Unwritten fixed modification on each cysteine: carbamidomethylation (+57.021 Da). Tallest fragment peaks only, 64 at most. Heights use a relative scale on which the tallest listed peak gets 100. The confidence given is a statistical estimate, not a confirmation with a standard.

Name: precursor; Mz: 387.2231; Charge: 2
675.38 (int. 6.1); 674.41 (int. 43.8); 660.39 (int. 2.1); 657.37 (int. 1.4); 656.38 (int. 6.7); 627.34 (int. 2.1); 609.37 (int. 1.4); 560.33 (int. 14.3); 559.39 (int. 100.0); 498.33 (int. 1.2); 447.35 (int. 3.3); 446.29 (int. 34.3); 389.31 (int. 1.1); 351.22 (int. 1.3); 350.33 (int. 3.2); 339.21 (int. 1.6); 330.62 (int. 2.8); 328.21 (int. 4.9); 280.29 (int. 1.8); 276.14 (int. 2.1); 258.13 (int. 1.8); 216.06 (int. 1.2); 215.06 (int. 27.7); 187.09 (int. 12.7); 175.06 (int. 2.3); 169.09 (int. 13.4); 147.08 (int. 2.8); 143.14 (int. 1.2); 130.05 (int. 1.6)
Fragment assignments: 147.08 y1, 187.09 a2, 215.06 b2, 276.14 y2, 328.21 b3, 446.29 y4, 447.35 y4+i, 498.33 b5, 559.39 y5, 560.33 y5+i, 609.37 b6-H2O, 627.34 b6, 656.38 y6-H2O, 674.41 y6, 675.38 y6+i
Possible identities:
  VDLGLEK | 0.99
Cleavages seen: 5 of 6
From protein: Phosphotriesterase-related protein (mhp389, Q600R5)
Protein positions: 257-263
Protein's organism: Mesomycoplasma hyopneumoniae
Precursor neutral mass: 772.432 Da
Peptide ends: one end was not made by the enzyme
Residues the ladder does not order: G4-L5

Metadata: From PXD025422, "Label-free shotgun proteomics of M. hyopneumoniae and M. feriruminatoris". Organisms in this study: Mesomycoplasma hyopneumoniae 232 and Mycoplasma feriruminatoris. Sample details: strain: 232; material: cells; medium: Hayflick medium without glucose with 0.5% sodium pyruvate; time: 48 h growth. enzyme=trypsin. Fragmentation was carried out by CID, with LTQ Orbitrap Velos as the instrument. The fragment scans are low resolution (about ±0.5 m/z).